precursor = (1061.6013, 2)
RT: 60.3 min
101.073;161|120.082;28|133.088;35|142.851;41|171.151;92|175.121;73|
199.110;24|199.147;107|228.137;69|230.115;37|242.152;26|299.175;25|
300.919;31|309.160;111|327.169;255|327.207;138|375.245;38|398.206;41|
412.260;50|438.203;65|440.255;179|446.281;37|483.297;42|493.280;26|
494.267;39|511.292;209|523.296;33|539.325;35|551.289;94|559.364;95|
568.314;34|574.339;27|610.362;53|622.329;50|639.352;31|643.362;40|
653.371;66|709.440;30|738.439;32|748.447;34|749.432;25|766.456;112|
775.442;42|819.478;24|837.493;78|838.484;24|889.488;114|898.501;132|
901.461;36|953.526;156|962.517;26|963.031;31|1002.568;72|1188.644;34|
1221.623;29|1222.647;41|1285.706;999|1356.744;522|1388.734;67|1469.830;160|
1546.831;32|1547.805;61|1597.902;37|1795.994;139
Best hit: VVQPTQIAPWLNTDLATVR 0.99
Mods: none
Monoisotopic mass: 2121.1582 Da
Precursor error: +14.0 ppm
Explained intensity: 79%
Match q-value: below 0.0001
Source protein: DNA mismatch repair protein MutL (mutL, A0ABS7V2W3)
Position in protein: 350-368
Organism: Leuconostoc gelidum
Precursor neutral mass: 2121.188 Da
Order taken from the database: P4-T5, T13-D14, A16-V18
What each peak is:
175.121,y1 +R
446.281,y4 +ATV
559.364,y5 +L
775.442,y7 +TD
889.488,y8 +N
1002.568,y9 +L
1188.644,y10 +W
1285.706,y11 +P
643.362,y11^2+
1356.744,y12 +A
1469.830,y13 +I
1597.902,y14 +Q
1795.994,y16 +PT
898.501,y16^2+
199.147,b2 +VV
327.207,b3 +Q
653.371,b6 +PTQ
766.456,b7 +I
837.493,b8 +A
493.280,y9-NH3^2+
953.526,y17-H2O^2+
748.447,b7-H2O
749.432,b7-NH3
819.478,b8-H2O
171.151,a2
199.110,PT internal
228.137,VQ internal
230.115,TQ internal
242.152,QI internal
309.160,QPT-H2O internal
327.169,QPT internal
440.255,PTQI internal
511.292,PTQIA internal
101.073,Imm-Q

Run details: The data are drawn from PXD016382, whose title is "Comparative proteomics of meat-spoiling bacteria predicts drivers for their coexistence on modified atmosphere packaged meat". Sample conditions: material: bacterial cells; medium: meat simulation medium; time: exponential growth phase. The sample was digested using trypsin. The mass spectrometer used was Q Exactive HF-X, with HCD as the fragmentation method.